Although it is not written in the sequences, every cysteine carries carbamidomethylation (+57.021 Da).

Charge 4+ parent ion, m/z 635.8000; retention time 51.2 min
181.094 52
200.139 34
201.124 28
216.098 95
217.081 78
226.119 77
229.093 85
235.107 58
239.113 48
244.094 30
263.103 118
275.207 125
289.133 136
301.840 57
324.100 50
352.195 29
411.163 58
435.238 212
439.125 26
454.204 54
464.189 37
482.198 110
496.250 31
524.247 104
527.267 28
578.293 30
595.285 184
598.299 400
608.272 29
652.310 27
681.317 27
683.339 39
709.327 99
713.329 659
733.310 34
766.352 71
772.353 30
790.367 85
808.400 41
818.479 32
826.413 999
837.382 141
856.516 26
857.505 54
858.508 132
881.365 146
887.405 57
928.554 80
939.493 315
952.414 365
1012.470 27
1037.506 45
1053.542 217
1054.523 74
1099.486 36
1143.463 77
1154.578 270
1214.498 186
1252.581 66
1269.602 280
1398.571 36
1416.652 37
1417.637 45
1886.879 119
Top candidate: ATAGDTHLGGQDFDTNLLDYCKK - 99%
Formula: C108H166N30O39S; Monoisotopic mass: 2539.1649 Da; Error: +2.4 ppm; Share of listed intensity explained: 64%; Backbone bonds with an ion: 13 of 22; Species: Sordaria macrospora; Measured neutral mass: 2539.171 Da
Peak identities:
m/z 216.098: int(TN)
m/z 217.081: int(DT)
m/z 226.119: b_3-H2O
m/z 235.107: int(DF-CO)
m/z 239.113: int(TH)
m/z 244.094: int(QD)
m/z 263.103: int(DF)
m/z 275.207: y_2
m/z 289.133: int(CK)
m/z 324.100: int(YC)
m/z 352.195: int(THL)
m/z 411.163: int(GDTH)
m/z 435.238: y_3
m/z 439.125: int(DYC)
m/z 527.267: y_8²⁺
m/z 598.299: y_4
m/z 713.329: y_5
m/z 766.352: y_12²⁺
m/z 808.400: y_6-H2O
m/z 826.413: y_6
m/z 887.405: y_15²⁺
m/z 939.493: y_7
m/z 1012.470: y_17²⁺
m/z 1053.542: y_8
m/z 1154.578: y_9
m/z 1252.581: y_10-NH3
m/z 1269.602: y_10
m/z 1886.879: y_16

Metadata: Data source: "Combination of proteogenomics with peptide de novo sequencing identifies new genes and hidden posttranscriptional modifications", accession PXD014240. The sample derives from Sordaria macrospora. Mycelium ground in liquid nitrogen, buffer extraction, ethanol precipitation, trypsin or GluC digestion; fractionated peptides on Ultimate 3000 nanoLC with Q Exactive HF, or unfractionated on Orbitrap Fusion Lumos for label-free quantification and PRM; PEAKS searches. Sample conditions: strain: R19027 (wild type); genotype: wild type; genome: PRJNA391581; material: mycelium; time: 7 days; medium: BMM liquid medium; method: trypsin digestion, pH 8. Protease: trypsin.